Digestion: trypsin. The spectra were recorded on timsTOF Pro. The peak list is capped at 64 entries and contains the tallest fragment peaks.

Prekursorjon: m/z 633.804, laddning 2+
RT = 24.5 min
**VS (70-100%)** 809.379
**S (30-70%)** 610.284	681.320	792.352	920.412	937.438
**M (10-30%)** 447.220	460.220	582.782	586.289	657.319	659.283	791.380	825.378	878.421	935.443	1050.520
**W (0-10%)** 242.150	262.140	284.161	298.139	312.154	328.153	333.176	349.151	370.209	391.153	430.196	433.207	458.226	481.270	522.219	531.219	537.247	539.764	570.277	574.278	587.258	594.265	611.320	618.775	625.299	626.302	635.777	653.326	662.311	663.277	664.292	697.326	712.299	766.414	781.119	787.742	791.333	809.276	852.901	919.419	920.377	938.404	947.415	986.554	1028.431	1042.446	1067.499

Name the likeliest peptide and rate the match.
{"DTIQQAYNADK": 0.99}

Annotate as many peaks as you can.
242.15 IQ internal
262.14 y2
312.15 b3-18
333.18 y3
349.15 AYN internal
370.21 IQQ internal
430.20 y4-17
447.22 y4
458.23 b4
460.22 y8-18(2+)
586.29 b5
610.28 y5
657.32 b6
664.29 y6-17
681.32 y6
792.35 y7-17
809.38 y7
919.42 y8-18
920.41 y8-17
937.44 y8
1050.52 y9

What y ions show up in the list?
y2, y3, y4, y5, y6, y7, y8 and y9.

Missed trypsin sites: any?
Count: 0.

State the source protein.
Pseudouridylate synthase 1 homolog (JYZ213_LOCUS12347, A0A814C1F8, Adineta steineri), residues 130 to 140 (shared; other genes: 11).